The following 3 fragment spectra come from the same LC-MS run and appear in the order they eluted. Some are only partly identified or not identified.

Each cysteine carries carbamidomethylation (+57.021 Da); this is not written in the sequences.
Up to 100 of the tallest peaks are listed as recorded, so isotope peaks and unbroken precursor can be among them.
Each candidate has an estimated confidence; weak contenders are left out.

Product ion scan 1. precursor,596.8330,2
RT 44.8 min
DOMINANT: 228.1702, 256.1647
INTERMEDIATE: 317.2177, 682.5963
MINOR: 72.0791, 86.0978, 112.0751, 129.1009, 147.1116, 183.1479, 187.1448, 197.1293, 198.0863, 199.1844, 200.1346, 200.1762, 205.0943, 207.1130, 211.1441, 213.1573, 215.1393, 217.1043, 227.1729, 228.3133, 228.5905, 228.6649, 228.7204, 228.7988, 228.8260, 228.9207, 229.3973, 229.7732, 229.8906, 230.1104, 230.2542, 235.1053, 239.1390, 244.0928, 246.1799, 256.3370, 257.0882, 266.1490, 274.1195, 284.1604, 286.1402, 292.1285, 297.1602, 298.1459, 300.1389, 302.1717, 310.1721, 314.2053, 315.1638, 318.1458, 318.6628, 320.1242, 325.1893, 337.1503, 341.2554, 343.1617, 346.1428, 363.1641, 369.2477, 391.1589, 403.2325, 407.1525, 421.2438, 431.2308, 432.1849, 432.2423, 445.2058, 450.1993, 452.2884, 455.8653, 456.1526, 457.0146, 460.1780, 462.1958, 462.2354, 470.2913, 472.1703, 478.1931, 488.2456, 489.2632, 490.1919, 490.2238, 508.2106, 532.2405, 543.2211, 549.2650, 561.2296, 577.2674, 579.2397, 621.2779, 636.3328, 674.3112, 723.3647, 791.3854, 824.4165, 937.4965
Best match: (fo)-KVLTSFGDAVK 0.65 or K(fo)VLTSFGDAVK 0.25
The fragments leave the site open.
Observed mass: 1191.651 Da
What each peak is (top candidate): 147.1116 y1, 246.1799 y2, 317.2177 y3, 432.2423 y4, 489.2632 y5, 636.3328 y6, 723.3647 y7, 824.4165 y8, 937.4965 y9, 256.1647 b2, 369.2477 b3, 470.2913 b4, 239.1390 b2-NH3, 452.2884 b4-H2O, 129.1009 a1, 228.1702 a2, 341.2554 a3, 187.1448 internal-LT-CO, 197.1293 internal-LT-H2O, 205.0943 internal-FG, 207.1130 internal-SF-CO, 213.1573 internal-VL, 215.1393 internal-LT, 235.1053 internal-SF, 244.0928 internal-GDA, 274.1195 internal-SFG-H2O, 284.1604 internal-LTS-H2O, 286.1402 internal-DAV, 292.1285 internal-SFG, 302.1717 internal-LTS, 314.2053 internal-VLT, 320.1242 internal-FGD, 343.1617 internal-GDAV, 391.1589 internal-FGDA, 407.1525 internal-SFGD, 72.0791 immonium V, 86.0978 immonium L/I

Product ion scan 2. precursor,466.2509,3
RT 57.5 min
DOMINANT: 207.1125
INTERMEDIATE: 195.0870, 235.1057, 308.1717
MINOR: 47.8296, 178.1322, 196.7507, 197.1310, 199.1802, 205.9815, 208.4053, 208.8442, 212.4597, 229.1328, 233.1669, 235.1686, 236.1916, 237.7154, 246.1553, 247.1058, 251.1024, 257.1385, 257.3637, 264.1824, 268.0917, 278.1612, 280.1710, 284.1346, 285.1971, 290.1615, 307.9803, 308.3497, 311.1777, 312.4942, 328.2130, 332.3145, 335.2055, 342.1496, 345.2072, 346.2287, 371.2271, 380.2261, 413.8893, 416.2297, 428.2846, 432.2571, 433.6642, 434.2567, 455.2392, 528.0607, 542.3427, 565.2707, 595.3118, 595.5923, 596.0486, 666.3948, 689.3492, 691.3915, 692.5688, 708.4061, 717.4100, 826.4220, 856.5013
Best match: SFLGHFIYSVAR 0.60
Observed mass: 1395.731 Da
What each peak is: 246.1553 y2, 432.2571 y4, 595.3118 y5, 708.4061 y6, 235.1057 b2, 689.3492 b6, 229.1328 y2-NH3, 207.1125 a2, 195.0870 internal-GH, 251.1024 internal-YS, 308.1717 internal-LGH, 455.2392 internal-FLGH

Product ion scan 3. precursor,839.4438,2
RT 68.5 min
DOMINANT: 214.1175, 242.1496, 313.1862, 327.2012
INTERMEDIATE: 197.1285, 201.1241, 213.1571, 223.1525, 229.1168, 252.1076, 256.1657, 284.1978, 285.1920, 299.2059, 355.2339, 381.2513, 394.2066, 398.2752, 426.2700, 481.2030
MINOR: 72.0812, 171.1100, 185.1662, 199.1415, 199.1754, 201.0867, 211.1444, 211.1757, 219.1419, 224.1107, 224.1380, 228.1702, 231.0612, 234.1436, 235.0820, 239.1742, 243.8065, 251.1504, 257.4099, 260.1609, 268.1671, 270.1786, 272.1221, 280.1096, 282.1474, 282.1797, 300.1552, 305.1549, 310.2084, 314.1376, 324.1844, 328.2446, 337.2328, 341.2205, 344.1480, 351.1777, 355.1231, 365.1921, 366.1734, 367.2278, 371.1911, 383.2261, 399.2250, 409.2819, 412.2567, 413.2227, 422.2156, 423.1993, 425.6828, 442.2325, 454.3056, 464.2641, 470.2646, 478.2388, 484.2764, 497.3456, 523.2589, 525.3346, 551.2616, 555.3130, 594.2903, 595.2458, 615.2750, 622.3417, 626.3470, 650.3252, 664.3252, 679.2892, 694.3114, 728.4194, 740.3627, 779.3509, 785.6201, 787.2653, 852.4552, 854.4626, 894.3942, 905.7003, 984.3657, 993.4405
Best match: none found
Observed mass: 1676.873 Da

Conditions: The study identifies species-specific tryptic peptides of blood proteins from seven animal species (cat, cow, dog, goose, hen, human, pig) to determine the animal origin of blood used in artworks. Reference blood samples, model blood coatings and samples from lacquer artworks were digested and analysed by LC-MS/MS. Reference samples were each measured three times. Experimental condition: extract: tryptic peptide digest. For digestion, trypsin was used. The experiment used timsTOF HT as its mass spectrometer.